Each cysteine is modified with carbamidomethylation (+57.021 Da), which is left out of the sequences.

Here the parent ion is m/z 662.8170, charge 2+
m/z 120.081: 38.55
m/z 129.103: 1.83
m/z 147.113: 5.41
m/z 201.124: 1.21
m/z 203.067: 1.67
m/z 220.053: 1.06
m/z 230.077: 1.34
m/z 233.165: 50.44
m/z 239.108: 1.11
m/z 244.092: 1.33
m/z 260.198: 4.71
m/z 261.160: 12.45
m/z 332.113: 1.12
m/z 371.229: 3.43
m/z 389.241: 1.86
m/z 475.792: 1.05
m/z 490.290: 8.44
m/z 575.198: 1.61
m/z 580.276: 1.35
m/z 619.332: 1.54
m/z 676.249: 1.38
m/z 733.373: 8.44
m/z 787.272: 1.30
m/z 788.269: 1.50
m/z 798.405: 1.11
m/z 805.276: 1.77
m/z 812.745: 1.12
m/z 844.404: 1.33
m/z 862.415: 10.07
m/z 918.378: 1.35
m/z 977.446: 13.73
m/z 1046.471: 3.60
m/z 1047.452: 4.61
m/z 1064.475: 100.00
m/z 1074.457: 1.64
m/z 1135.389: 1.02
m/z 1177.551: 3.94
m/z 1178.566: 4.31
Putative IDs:
* FISDENETELK (prob. 50%)
* FLSDENETELK (prob. 50%)
Peaks accounted for (best match): y1 +K = 147.113, y2 +L = 260.198, y3 +E = 389.241, y4 +T = 490.290, y5 +E = 619.332, y6 +N = 733.373, y7 +E = 862.415, y8 +D = 977.446, y9 +S = 1064.475, y10 +I = 1177.551, b2 +FI = 261.160, y1-H2O = 129.103, y3-H2O = 371.229, y7-H2O = 844.404, y9-H2O = 1046.471, y9-NH3 = 1047.452, y10-H2O²⁺ = 580.276, b8-H2O = 918.378, a2 = 233.165, IS internal = 201.124, SD internal = 203.067, EN internal = 244.092, immonium F = 120.081

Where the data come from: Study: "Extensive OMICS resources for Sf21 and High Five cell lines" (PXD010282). The study's record names Spodoptera frugiperda and Trichoplusia ni. The sample: strain: High Five; material: cells; extract: tryptic peptides, high pH reversed-phase prefractionated; method: MaxQuant Andromeda peak list, HCD FTMS. Peptides were generated by digestion with trypsin. Fragments with a clear isotope pattern were recalculated as singly charged ions.